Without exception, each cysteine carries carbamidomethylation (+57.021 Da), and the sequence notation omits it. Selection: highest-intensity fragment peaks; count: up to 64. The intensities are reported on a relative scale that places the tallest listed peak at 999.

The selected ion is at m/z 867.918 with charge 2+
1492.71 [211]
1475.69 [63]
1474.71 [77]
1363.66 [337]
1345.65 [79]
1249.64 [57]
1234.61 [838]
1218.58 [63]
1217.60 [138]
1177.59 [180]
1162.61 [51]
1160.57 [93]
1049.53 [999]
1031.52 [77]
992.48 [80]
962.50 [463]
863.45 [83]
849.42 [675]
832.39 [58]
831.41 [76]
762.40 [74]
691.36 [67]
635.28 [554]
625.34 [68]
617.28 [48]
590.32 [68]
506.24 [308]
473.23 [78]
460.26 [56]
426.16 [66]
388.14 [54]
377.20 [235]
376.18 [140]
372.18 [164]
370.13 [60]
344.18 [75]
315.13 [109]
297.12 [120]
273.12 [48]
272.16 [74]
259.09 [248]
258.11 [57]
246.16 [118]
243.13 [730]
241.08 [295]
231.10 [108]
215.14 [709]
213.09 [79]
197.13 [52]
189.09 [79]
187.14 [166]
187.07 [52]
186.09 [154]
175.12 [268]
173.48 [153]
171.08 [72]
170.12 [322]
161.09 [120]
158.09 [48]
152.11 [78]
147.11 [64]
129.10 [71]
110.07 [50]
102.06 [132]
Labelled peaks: 1049.53 (y(8)); 1234.61 (y(10)); 243.13 (b(2)); 215.14 (a(2)); 849.42 (y(6)); 635.28 (y(5)); 962.50 (y(7)); 1363.66 (y(11)); 506.24 (y(4)); 241.08 (int. EE-H2O); 175.12 (y(1)); 259.09 (int. EE); 377.20 (y(3)); 1492.71 (y(12)); 1177.59 (y(9)); 372.18 (b(3)); 186.09 (int. GQ); 102.06 (imm. E); 297.12 (int. EGQ-H2O); 246.16 (y(2)); 315.13 (int. EGQ); 231.10 (int. EE-CO); 1160.57 (y(9)-NH3); 1345.65 (y(11)-H2O); 473.23 (int. K[hydroxyisobutyryl]EE); 1031.52 (y(8)-H2O); 831.41 (y(6)-H2O); 344.18 (a(3)); 1475.69 (y(12)-NH3); 370.13 (int. EEE-H2O); 832.39 (y(6)-NH3); 388.14 (int. EEE); 187.07 (int. EG); 158.09 (y(1)-NH3); 617.28 (y(5)-H2O); 273.12 (int. GQS)
Proposed sequence: LEEEGQSLK[hydroxyisobutyryl]EEMAR (probable, 90%)
Modifications: hydroxyisobutyrylation on K9
Share of listed intensity explained: 78%
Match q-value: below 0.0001
Organism: Mus musculus
Neutral mass: 1733.821 Da

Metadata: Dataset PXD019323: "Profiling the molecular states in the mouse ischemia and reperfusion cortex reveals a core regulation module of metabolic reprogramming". The sample material stems from Mus musculus. The enzyme used for digestion was trypsin. Instrument: Q Exactive Plus; fragmentation: HCD.